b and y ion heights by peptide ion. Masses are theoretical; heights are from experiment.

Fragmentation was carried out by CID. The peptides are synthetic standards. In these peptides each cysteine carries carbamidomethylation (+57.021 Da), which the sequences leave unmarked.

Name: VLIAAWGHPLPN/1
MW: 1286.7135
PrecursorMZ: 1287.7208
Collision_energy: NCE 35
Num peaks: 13
440.250 4 y4
577.309 3 y5
634.331 8 y6
654.397 5 b6
711.419 8 b7
820.410 49 y7
848.478 98 b8
891.447 7 y8
945.531 15 b9
962.484 6 y9
1058.615 100 b10
1075.568 5 y10
1155.667 5 b11

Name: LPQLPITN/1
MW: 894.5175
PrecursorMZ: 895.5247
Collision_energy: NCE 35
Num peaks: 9
339.203 27 b3
444.245 100 y4
452.287 78 b4
549.340 13 b5
557.329 35 y5
662.424 57 b6
685.388 7 y6
763.471 54 b7
782.441 12 y7

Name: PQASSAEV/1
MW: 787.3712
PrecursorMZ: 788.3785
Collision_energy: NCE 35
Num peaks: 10
226.119 10 b2
297.156 29 b3
384.188 22 b4
405.198 1 y4
471.220 12 b5
492.230 2 y5
542.257 31 b6
563.267 17 y6
671.299 100 b7
691.326 3 y7

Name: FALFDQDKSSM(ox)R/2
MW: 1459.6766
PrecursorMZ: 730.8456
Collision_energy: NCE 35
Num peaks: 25
219.113 11 b2
322.154 2 y2
332.197 24 b3
409.186 8 y3
434.203 10 y7^2+
479.265 6 b4
491.717 6 y8^2+
496.218 38 y4
565.251 57 y9^2+
594.292 31 b5
621.793 100 y10^2+
624.313 64 y5
657.311 25 y11^2+
722.351 46 b6
739.340 11 y6
837.378 40 b7
867.399 52 y7
965.473 20 b8
982.426 58 y8
1052.505 7 b9
1129.494 34 y9
1139.537 4 b10
1242.578 8 y10
1286.572 5 b11
1313.615 2 y11

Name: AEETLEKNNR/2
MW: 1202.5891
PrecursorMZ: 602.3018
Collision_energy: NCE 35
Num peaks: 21
175.119 4 y1
201.087 7 b2
289.162 4 y2
330.130 17 b3
330.675 4 y5^2+
387.217 10 y6^2+
403.205 48 y3
431.177 13 b4
437.741 54 y7^2+
502.262 100 y8^2+
531.300 87 y4
544.261 10 b5
566.783 39 y9^2+
660.342 70 y5
673.304 10 b6
773.426 47 y6
801.399 10 b7
874.474 28 y7
915.442 5 b8
1003.517 28 y8
1029.485 7 b9

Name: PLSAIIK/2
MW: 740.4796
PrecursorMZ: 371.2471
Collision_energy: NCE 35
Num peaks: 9
147.113 8 y1
211.144 19 b2
260.197 7 y2
298.176 3 b3
444.318 4 y4
482.297 14 b5
531.350 100 y5
595.381 6 b6
644.434 27 y6

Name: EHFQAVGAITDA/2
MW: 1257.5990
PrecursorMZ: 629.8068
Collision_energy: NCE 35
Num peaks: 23
205.082 6 y2
267.109 1 b2
306.130 27 y3
414.177 2 b3
419.214 21 y4
420.704 6 b8^2+
477.246 20 b9^2+
490.251 7 y5
527.769 30 b10^2+
542.236 11 b4
547.272 40 y6
565.285 2 y11^2+
585.283 100 b11^2+
613.273 17 b5
646.341 10 y7
712.341 65 b6
717.378 9 y8
769.363 12 b7
840.400 49 b8
845.436 3 y9
953.484 71 b9
992.505 2 y10
1054.532 18 b10

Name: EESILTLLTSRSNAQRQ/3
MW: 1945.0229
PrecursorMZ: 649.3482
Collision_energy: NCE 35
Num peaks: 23
259.092 1 b2
346.124 1 b3
430.228 23 y7^2+
431.236 5 y3
473.744 33 y8^2+
502.273 4 y4
524.268 40 y9^2+
572.293 5 b5
580.810 33 y10^2+
616.316 7 y5
622.348 2 b11^2+
637.352 41 y11^2+
687.876 85 y12^2+
703.348 4 y6
744.418 100 y13^2+
786.424 1 b7
800.960 8 y14^2+
822.434 2 b15^2+
844.476 24 y15^2+
859.449 2 y7
899.508 3 b8
900.484 7 b16^2+
908.997 2 y16^2+

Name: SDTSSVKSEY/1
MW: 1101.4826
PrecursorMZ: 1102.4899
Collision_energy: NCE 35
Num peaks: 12
391.146 2 b4
398.156 1 y3
478.178 5 b5
526.251 51 y4
577.246 25 b6
625.319 15 y5
705.341 10 b7
712.351 10 y6
792.373 54 b8
799.383 7 y7
900.431 66 y8
921.416 100 b9

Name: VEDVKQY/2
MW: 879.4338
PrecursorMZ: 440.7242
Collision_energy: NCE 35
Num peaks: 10
182.081 9 y1
229.118 42 b2
310.140 6 y2
344.145 12 b3
350.187 24 b6^2+
537.303 10 y4
571.309 3 b5
652.330 100 y5
699.367 15 b6
781.373 10 y6